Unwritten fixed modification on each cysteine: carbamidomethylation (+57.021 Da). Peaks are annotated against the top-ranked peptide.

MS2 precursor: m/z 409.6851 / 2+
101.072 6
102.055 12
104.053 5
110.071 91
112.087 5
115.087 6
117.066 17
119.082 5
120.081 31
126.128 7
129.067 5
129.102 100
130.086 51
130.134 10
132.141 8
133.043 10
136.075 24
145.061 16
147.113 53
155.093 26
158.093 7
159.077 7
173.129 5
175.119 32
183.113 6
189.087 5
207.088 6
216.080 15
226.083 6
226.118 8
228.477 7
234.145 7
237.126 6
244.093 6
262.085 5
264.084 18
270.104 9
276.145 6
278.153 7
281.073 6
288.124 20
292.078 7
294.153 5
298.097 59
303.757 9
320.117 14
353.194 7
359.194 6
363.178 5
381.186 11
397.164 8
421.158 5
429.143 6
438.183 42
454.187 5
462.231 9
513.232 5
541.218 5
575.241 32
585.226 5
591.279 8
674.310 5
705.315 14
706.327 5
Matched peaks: y(1) (147.11) | y(2) (278.15) | y(3) (438.18) | y(4) (575.24) | y(4)++ (288.12) | y(5) (674.31) | b(2) (145.06) | b(4) (381.19) | b(5) (541.22) | y(1)-H2O (129.10) | y(1)-NH3 (130.09) | y(3)-NH3 (421.16) | b(3)-H2O (226.12) | b(4)-H2O (363.18) | a(2) (117.07) | a(4) (353.19) | GVH internal (294.15) | VHC internal (397.16) | GVHC internal (454.19) | imm. M (104.05) | imm. H (110.07) | imm. C(cam) (133.04)
Putative peptide: SGVHCMK (prob. 99%)
Calculated monoisotopic mass: 817.3575 Da
Precursor mass error: -2.2 ppm
Intensity explained: 53%
Taxon: Drosophila melanogaster
Residues the ladder does not order: S1-G2

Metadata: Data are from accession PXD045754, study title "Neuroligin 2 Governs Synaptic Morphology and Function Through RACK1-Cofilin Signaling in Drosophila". Organism of origin: Drosophila melanogaster. Conditions of this sample: extract: affinity pull-down. The digesting enzyme was trypsin. Data were collected with HCD fragmentation on Q Exactive.